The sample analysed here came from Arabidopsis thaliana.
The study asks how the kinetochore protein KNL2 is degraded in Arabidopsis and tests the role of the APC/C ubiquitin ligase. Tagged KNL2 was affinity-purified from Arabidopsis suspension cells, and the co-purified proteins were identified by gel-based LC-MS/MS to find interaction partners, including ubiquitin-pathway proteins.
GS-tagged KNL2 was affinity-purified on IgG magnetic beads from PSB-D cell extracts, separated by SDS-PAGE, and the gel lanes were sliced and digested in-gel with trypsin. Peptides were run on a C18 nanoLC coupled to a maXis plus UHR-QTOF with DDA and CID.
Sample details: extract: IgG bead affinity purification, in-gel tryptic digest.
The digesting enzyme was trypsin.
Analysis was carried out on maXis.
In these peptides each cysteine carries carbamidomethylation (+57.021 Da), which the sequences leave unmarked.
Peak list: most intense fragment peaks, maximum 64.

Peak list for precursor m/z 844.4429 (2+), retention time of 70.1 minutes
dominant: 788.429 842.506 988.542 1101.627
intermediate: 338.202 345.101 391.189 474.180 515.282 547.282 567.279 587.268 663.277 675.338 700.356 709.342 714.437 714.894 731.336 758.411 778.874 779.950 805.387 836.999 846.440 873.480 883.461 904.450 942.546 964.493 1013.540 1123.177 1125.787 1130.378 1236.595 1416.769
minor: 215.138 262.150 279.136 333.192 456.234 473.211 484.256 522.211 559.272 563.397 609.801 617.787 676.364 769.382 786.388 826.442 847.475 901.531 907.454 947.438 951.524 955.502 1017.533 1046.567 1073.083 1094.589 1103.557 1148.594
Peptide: SPSSDLLSILQGVTDR (almost certain)
Chemical formula: C71H122N20O27 | Calculated monoisotopic mass: 1686.8788 Da | Precursor error: -4.5 ppm | Precursor neutral mass: 1686.871 Da
Assignments:
* 988.542 = y9
* 788.429 = y7
* 1101.627 = y10
* 547.282 = y5
* 587.268 = b6
* 700.356 = b7
* 474.180 = b5
* 1416.769 = y13
* 1013.540 = b10
* 675.338 = y6
* 391.189 = y3
* 769.382 = b8-H2O
* 559.272 = a6